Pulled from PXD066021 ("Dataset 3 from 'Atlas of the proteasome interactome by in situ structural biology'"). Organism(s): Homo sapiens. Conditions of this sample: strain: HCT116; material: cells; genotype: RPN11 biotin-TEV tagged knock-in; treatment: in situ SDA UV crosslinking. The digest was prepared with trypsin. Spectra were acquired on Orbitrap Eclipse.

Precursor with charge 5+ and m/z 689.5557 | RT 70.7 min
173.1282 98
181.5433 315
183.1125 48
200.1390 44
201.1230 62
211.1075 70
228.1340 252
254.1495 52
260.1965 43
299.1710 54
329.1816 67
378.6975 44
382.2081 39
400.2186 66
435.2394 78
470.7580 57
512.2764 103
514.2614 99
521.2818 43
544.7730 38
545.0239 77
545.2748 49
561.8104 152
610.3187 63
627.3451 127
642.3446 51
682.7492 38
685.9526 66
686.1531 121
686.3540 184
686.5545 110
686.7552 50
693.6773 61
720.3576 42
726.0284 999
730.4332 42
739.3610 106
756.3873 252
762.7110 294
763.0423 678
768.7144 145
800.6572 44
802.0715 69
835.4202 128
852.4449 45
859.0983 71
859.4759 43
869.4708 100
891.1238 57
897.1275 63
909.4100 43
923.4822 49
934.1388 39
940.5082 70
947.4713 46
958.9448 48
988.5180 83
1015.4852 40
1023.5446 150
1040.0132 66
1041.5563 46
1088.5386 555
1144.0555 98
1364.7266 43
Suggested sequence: LNATNIELATVQPGQNFHMFTKEELEEVIK, secure, 99%
Modifications: none
Backbone bonds with an ion: 18 of 29
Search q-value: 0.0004
Neutral mass: 3442.742 Da
Order taken from the database: L1-N2, G14-Q15, N16-M19, F20-K22, L25-V28, I29-K30
Ions assigned:
173.1282 98 int(TV-CO)
181.5433 315 ?
183.1125 48 int(TV-H2O)
200.1390 44 a2
201.1230 62 int(TV)
211.1075 70 b2-NH3
228.1340 252 b2
254.1495 52 ?
260.1965 43 y2
299.1710 54 b3
329.1816 67 int(TNI)
378.6975 44 ?
382.2081 39 b4-H2O
400.2186 66 b4
435.2394 78 ?
470.7580 57 ?
512.2764 103 ?
514.2614 99 b5
521.2818 43 ?
544.7730 38 ?
545.0239 77 ?
545.2748 49 ?
561.8104 152 ?
610.3187 63 b6-NH3
627.3451 127 b6
642.3446 51 ?
682.7492 38 ?
685.9526 66 precursor-H2O^5
686.1531 121 precursor-NH3^5
686.3540 184 precursor-NH3^5 M+1
686.5545 110 precursor-NH3^5 M+2
686.7552 50 precursor-NH3^5 M+3
693.6773 61 y17+++
720.3576 42 ?
726.0284 999 y18+++
730.4332 42 y6
739.3610 106 b7-NH3
756.3873 252 b7
762.7110 294 ?
763.0423 678 ?
768.7144 145 y19+++
800.6572 44 ?
802.0715 69 ?
835.4202 128 y21+++
852.4449 45 b8-NH3
859.0983 71 y22+++
859.4759 43 y7
869.4708 100 b8
891.1238 57 ?
897.1275 63 ?
909.4100 43 ?
923.4822 49 b9-NH3
934.1388 39 ?
940.5082 70 b9
947.4713 46 y15++
958.9448 48 ?
988.5180 83 y8
1015.4852 40 ?
1023.5446 150 b10-H2O
1040.0132 66 y17++
1041.5563 46 b10
1088.5386 555 y18++
1144.0555 98 y19-NH3++
1364.7266 43 y11